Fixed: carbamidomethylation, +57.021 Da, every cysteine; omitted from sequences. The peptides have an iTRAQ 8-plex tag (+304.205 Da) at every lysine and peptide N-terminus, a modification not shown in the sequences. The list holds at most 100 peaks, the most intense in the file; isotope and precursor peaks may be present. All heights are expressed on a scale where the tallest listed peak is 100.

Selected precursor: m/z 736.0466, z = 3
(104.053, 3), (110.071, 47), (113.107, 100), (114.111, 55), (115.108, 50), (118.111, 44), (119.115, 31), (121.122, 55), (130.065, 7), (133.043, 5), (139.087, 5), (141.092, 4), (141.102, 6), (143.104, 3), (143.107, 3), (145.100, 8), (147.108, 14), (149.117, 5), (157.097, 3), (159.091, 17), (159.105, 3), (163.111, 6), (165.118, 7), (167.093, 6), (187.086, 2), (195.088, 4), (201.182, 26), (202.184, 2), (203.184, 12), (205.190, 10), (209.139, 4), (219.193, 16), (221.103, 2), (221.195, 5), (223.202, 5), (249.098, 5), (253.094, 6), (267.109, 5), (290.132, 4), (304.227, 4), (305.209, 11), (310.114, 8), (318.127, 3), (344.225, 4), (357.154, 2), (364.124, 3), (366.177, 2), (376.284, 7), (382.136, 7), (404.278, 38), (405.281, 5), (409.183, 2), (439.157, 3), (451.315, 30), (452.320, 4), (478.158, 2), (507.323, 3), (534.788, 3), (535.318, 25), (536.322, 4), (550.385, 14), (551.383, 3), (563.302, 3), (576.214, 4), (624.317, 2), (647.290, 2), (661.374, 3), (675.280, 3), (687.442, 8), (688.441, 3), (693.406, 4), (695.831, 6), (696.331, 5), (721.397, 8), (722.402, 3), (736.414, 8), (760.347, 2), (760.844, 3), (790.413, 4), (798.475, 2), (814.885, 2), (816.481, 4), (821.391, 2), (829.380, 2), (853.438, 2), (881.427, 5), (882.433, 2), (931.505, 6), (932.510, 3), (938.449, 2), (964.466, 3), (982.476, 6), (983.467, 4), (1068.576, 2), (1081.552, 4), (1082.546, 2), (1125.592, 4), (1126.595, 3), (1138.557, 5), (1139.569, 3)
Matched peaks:
ion	m/z
M immonium	104.05
H immonium	110.07
tag reporter	113.11
tag reporter	114.11
tag reporter	115.11
tag reporter	118.11
tag reporter	119.12
tag reporter	121.12
C(cam) immonium	133.04
int(VG)	157.10
W immonium	159.09
int(GH-CO)	167.09
int(GH)	195.09
int(EH-H2O)	249.10
int(HD)	253.09
int(EH)	267.11
int(MW-CO)	290.13
intact tag	305.21
int(GHD)	310.11
int(MW)	318.13
y3++	344.23
int(HDE-H2O)	364.12
int(EHV)	366.18
a1	376.28
int(HDE)	382.14
b1	404.28
b1 M+1	405.28
int(VGHD)	409.18
int(GHDE)	439.16
y1	451.32
y1 M+1	452.32
int(MWC)	478.16
a2	507.32
y6++	534.79
b2	535.32
b2 M+1	536.32
y2	550.39
y2 M+1	551.38
y7++	563.30
y3	687.44
y3 M+1	688.44
a3	693.41
b9++	695.83
b9++ M+1	696.33
b3	721.40
b3 M+1	722.40
b10++	760.35
b10++ M+1	760.84
y4-H2O	798.48
y4	816.48
a4	853.44
b4	881.43
b4 M+1	882.43
y5	931.51
y5 M+1	932.51
b5-H2O	964.47
b5	982.48
y6	1068.58
b6	1081.55
y7	1125.59
y7 M+1	1126.60
b7	1138.56
b7 M+1	1139.57
Candidate peptides:
#1 VMWCTVGHDEHVK, near certain
Mods: only the fixed ones; Calculated mass: 2205.1284 Da; Error: -4.7 ppm; Intensity explained: 78%; Bonds covered: 12 of 12; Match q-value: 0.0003; Residues the ladder does not order: none

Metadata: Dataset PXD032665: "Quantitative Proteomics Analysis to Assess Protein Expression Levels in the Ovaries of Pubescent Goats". Taxon: Capra hircus. The sample: strain: Anhui white goat; material: ovary; itraq mix: prepubertal and pubertal ovaries. Protein cleavage by trypsin. The measurements were made on Q Exactive HF.